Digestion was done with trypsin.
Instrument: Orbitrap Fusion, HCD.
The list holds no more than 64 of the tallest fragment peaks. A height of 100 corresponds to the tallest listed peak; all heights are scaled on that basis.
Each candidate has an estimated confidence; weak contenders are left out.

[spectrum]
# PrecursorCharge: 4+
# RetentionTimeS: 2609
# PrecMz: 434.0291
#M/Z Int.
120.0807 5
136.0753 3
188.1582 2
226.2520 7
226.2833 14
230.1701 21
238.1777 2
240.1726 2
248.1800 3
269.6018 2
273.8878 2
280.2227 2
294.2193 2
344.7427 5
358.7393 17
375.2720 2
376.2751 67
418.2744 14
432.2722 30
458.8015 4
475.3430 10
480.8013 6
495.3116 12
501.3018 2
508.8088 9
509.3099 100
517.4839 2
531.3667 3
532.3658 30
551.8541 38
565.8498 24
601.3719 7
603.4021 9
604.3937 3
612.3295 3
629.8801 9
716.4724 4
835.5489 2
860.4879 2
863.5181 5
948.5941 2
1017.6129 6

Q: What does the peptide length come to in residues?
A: It has 10 residues.

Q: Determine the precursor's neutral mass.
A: With 1.00728 as the proton mass, (m/z − 1.00728) × 4 = 1732.087 Da.

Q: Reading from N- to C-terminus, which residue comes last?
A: Lysine, written K.

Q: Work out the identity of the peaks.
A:
ion	m/z
y1	376.2751
y2	475.3430
y2++	238.1777
y3	532.3658
y4	603.4021
b1++	294.2193
b2	716.4724
b2++	358.7393
b3++	432.2722
b4++	480.8013
b5	1017.6129
b5++	509.3099
b6++	565.8498
b7++	601.3719
b8++	629.8801
a3	835.5489
Imm-F	120.0807
tag ion	230.1701

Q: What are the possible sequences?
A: (tmt)-K(tmt)EFPGLAGVK(tmt) [99%]

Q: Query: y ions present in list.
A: y1, y2, y3 and y4.

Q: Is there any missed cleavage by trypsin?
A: 1 found, after K1.

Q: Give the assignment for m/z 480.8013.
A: The identity of the m/z 480.8013 peak is b4++: the first 4 residues (KEFP), charge 2+.

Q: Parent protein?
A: Thioredoxin domain-containing protein 5 (TXNDC5, Q8NBS9), residues 366 to 375.